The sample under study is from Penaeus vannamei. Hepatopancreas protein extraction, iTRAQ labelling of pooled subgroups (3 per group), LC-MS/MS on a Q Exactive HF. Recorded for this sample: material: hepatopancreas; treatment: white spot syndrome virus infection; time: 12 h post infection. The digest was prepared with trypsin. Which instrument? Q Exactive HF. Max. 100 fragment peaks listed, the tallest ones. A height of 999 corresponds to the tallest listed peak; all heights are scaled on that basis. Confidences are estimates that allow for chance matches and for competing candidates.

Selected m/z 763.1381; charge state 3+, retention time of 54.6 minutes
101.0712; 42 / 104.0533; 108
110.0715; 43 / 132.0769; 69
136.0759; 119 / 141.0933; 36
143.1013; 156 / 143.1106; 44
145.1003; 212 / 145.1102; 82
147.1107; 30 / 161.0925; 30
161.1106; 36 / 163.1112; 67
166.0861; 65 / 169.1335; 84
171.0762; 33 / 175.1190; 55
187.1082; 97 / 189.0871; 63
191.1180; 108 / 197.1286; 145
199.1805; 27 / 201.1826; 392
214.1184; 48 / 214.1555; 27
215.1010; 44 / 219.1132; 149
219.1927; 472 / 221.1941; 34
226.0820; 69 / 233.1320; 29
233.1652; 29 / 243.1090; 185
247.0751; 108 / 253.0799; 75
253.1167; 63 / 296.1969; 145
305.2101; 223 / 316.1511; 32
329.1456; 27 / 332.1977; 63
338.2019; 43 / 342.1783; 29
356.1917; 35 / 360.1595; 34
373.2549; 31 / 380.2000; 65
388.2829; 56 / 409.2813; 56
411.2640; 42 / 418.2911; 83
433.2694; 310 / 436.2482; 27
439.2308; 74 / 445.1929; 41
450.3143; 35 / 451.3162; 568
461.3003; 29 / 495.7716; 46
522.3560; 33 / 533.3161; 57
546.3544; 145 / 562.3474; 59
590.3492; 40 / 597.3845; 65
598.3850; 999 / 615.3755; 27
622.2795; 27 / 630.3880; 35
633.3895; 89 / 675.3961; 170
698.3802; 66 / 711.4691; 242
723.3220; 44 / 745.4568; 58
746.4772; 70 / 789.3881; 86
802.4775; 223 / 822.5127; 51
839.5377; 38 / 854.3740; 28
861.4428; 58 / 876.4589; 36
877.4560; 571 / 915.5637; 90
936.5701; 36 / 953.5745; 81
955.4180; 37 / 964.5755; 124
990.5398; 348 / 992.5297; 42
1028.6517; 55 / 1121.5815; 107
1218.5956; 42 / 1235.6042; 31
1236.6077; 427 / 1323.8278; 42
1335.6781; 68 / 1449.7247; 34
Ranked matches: {"AFIAEK(+304.21)PVVIIGFFK(+304.21)": "99%"}
PTMs: an iTRAQ 8-plex tag on K6 and an iTRAQ 8-plex tag on K15; Chemical formula: C99[13C]14H179N23[15N]2O24; Precursor error: -1.8 ppm; Share of listed intensity explained: 28%; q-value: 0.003; Order not fixed by the main ion series: A1-F2, A4-K6, P7-V9
Fragment assignments:
- 191.1180: a2
- 219.1132: b2
- 296.1969: internal PVV
- 332.1977: b3
- 409.2813: internal PVVI
- 451.3162: y1
- 598.3850: y2
- 615.3755: internal AEK(+304.21)-H2O
- 630.3880: b9 2+
- 633.3895: internal AEK(+304.21)
- 745.4568: y3
- 746.4772: internal IAEK(+304.21)
- 802.4775: y4
- 915.5637: y5
- 964.5755: b6
- 1028.6517: y6
- 1323.8278: y9